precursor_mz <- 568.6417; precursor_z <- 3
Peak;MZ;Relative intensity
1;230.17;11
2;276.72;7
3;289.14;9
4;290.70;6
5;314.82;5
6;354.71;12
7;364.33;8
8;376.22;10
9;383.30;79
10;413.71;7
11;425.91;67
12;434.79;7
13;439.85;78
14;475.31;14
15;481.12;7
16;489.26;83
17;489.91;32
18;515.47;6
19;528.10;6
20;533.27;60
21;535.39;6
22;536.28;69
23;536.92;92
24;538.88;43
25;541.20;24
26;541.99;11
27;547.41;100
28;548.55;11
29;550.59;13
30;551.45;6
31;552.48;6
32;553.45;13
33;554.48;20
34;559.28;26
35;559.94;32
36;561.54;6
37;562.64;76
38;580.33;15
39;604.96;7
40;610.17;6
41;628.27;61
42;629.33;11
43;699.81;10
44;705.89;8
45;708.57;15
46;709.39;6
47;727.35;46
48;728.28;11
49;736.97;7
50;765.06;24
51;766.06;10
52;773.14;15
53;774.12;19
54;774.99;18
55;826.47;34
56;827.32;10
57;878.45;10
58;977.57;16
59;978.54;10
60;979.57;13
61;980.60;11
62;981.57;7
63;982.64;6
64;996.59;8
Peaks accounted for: 489.26 (b7^2), 383.30 (b5^2), 439.85 (b6^2), 628.27 (y6), 727.35 (y7), 538.88 (b8^2), 826.47 (y8), 541.20 (y5), 977.57 (b7), 708.57 (b11^2), 580.33 (b3), 354.71 (b4^2), 728.28 (y7+i), 629.33 (y6+i), 978.54 (b7+i), 878.45 (b6), 827.32 (y8+i), 289.14 (y3), 364.33 (y7^2), 996.59 (y10), 413.71 (y8^2), 481.12 (b2), 736.97 (b12^2), 610.17 (y6-H2O), 290.70 (b3^2), 314.82 (y6^2)
Top hit: [+229.1629]-HNVQGIVVSN[+0.9840]HGGR
Conf.: 98%
Not ruled out: none in contention
PTMs: a TMT 6/10/11-plex tag on the N-terminus and deamidation on N10 | Formula: C69[13C]4H119N24[15N]O22 | Theoretical neutral mass: 1702.9066 Da | Backbone bonds with an ion: 10 of 13 | Protein: 2-Hydroxyacid oxidase 2 (Hao2, Q07523) | Protein's organism: Rattus norvegicus | Measured neutral mass: 1702.903 Da | Residues the ladder does not order: H1-N2, N10-H11, G13-R14

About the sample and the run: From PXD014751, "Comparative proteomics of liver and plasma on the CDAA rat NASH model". The origin of the sample is Rattus norvegicus. Recorded for this sample: strain: Han Wistar (RjHan:WI); time: 12 weeks on diet; diet: CDAA and CSAA animals mixed in one TMT plex. Enzymatic digestion was performed using trypsin. Note that the data were acquired on Orbitrap Fusion Lumos with CID fragmentation. The fragment scans are low resolution (about ±0.5 m/z).